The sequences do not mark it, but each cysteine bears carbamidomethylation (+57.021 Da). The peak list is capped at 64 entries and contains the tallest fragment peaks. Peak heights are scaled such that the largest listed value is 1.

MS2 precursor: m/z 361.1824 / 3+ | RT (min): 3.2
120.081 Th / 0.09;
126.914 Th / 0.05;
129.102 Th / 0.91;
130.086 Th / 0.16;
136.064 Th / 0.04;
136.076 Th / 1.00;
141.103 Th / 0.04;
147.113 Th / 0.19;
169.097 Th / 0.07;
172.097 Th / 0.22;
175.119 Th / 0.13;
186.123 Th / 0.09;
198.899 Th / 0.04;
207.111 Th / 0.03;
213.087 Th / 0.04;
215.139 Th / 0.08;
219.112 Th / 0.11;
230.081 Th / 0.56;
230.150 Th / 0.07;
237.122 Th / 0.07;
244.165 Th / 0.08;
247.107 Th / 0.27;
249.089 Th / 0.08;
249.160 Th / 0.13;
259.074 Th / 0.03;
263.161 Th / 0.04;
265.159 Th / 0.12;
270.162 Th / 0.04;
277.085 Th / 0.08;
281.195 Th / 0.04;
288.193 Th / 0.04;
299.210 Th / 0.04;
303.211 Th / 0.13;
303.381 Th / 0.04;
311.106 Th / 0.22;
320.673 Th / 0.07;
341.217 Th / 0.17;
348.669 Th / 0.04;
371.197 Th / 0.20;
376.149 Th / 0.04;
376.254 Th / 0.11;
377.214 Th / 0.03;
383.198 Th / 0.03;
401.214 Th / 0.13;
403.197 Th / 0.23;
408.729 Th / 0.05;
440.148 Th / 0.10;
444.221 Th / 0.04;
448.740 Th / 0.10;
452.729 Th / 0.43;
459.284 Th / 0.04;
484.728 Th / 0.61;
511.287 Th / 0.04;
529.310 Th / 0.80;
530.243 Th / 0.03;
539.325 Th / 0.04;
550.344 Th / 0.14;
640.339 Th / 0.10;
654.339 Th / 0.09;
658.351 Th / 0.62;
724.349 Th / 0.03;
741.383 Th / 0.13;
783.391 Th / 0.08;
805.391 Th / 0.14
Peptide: IYM[+15.9949]EPERK
Reliability: 99%
Mass error: -1.9 ppm | Intensity explained: 63% | Protein: leucine--tRNA ligase (LARS, A0A2B4S3D5) | Residues: 476-483 | Measured neutral mass: 1080.525 Da | Stretches of unproven order: P5-E6
Fragment assignments:
120.081 Th / 0.09 "?";
126.914 Th / 0.05 "?";
129.102 Th / 0.91 "y_1-H2O";
130.086 Th / 0.16 "y_1-NH3";
136.064 Th / 0.04 "?";
136.076 Th / 1.00 "imm Y";
141.103 Th / 0.04 "?";
147.113 Th / 0.19 "y_1";
169.097 Th / 0.07 "?";
172.097 Th / 0.22 "?";
175.119 Th / 0.13 "?";
186.123 Th / 0.09 "?";
198.899 Th / 0.04 "?";
207.111 Th / 0.03 "?";
213.087 Th / 0.04 "?";
215.139 Th / 0.08 "?";
219.112 Th / 0.11 "?";
230.081 Th / 0.56 "?";
230.150 Th / 0.07 "?";
237.122 Th / 0.07 "?";
244.165 Th / 0.08 "?";
247.107 Th / 0.27 "?";
249.089 Th / 0.08 "internal-M[+15.9949]E-CO";
249.160 Th / 0.13 "a_2";
259.074 Th / 0.03 "internal-M[+15.9949]E-H2O";
263.161 Th / 0.04 "?";
265.159 Th / 0.12 "y_4++";
270.162 Th / 0.04 "?";
277.085 Th / 0.08 "internal-M[+15.9949]E";
281.195 Th / 0.04 "?";
288.193 Th / 0.04 "?";
299.210 Th / 0.04 "?";
303.211 Th / 0.13 "y_2";
303.381 Th / 0.04 "?";
311.106 Th / 0.22 "internal-YM[+15.9949]";
320.673 Th / 0.07 "y_5-H2O++";
341.217 Th / 0.17 "?";
348.669 Th / 0.04 "?";
371.197 Th / 0.20 "y_6-CH4SO++";
376.149 Th / 0.04 "?";
376.254 Th / 0.11 "?";
377.214 Th / 0.03 "?";
383.198 Th / 0.03 "?";
401.214 Th / 0.13 "?";
403.197 Th / 0.23 "y_6++";
408.729 Th / 0.05 "?";
440.148 Th / 0.10 "internal-YM[+15.9949]E";
444.221 Th / 0.04 "?";
448.740 Th / 0.10 "?";
452.729 Th / 0.43 "y_7-CH4SO++";
459.284 Th / 0.04 "?";
484.728 Th / 0.61 "y_7++";
511.287 Th / 0.04 "?";
529.310 Th / 0.80 "y_4";
530.243 Th / 0.03 "?";
539.325 Th / 0.04 "?";
550.344 Th / 0.14 "?";
640.339 Th / 0.10 "y_5-H2O";
654.339 Th / 0.09 "?";
658.351 Th / 0.62 "y_5";
724.349 Th / 0.03 "?";
741.383 Th / 0.13 "?";
783.391 Th / 0.08 "?";
805.391 Th / 0.14 "y_6"

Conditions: The origin of the sample is Stylophora pistillata. Digestion enzyme: trypsin. Fragmentation used: HCD.